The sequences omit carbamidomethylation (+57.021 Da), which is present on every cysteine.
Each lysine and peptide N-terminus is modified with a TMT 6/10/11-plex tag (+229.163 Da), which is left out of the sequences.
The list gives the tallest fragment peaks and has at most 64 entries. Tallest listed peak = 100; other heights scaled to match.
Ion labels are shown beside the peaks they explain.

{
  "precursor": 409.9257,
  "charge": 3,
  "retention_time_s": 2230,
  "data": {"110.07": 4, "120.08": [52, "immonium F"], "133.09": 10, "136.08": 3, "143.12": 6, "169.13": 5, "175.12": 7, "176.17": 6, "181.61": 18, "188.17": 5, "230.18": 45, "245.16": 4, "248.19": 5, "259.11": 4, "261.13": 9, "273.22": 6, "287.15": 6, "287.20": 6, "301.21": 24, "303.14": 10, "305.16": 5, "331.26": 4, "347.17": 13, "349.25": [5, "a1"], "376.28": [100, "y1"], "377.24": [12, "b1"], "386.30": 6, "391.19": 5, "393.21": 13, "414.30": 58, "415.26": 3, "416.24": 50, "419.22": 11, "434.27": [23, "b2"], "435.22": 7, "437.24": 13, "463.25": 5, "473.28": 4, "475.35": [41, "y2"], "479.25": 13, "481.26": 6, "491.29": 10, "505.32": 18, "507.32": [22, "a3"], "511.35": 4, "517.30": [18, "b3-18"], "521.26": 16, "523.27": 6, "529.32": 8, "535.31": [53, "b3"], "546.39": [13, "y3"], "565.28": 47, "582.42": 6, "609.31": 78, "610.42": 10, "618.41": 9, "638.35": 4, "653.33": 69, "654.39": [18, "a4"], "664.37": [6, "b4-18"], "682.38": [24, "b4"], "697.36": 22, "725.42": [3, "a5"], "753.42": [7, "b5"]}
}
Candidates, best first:
#1 FGTFAVK (0.99)
Modified residues: only the fixed ones; Calculated monoisotopic mass: 1226.7429 Da; Error: +10.1 ppm; Intensity explained: 36%; Observed mass: 1226.755 Da; Peptide ends: one end was not made by the enzyme

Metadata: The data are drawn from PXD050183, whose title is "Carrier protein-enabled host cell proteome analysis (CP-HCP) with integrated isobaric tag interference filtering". Sampled organism(s): Escherichia coli. Sample details: strain: DH5-alpha; material: cell lysate digest; medium: LB broth. The protein sample was treated with trypsin for digestion. For these measurements the instrument was Orbitrap Fusion and fragmentation was done by HCD.